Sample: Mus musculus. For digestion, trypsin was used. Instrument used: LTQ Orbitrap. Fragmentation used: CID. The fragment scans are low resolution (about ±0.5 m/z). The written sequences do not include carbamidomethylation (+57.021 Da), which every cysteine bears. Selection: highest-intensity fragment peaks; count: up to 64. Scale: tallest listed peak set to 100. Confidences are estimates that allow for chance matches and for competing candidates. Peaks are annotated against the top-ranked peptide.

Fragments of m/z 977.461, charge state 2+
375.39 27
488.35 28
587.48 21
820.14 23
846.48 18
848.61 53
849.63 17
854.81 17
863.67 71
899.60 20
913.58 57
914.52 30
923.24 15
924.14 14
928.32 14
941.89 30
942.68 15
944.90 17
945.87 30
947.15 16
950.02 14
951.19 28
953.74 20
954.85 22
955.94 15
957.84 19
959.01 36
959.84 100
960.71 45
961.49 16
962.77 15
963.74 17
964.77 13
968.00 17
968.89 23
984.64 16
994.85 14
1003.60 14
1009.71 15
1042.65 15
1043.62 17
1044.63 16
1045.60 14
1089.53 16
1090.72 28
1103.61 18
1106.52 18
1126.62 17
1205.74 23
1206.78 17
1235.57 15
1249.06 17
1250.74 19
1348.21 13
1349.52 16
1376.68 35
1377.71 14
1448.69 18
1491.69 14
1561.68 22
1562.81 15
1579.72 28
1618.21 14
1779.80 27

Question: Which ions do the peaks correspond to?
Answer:
y15 2+	863.67
y7	848.61
y12	1376.68
b14	1579.72
y9	1090.72
y4	488.35
b16	1779.80
y3	375.39
y14 2+	820.14
p-H2O 2+	968.89
y10	1205.74
b14-H2O	1561.68
y5	587.48
b13-H2O	1448.69
b8-H2O	846.48
b10	1106.52
y10 iso1	1206.78
y7 iso1	849.63
b10-NH3	1089.53
b12-H2O	1349.52
b14-H2O iso1	1562.81
y13	1491.69
y12 iso1	1377.71

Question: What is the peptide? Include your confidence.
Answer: EVSFDGNDLENM[+15.9949]VLSLR
Match probability: 99%
Could also be: none in contention

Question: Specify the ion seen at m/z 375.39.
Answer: The ion at m/z 375.39 is y3, corresponding to the last 3 residues (SLR), charge 1+.

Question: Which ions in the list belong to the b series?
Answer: b10, b14 and b16.

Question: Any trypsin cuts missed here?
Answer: None were missed.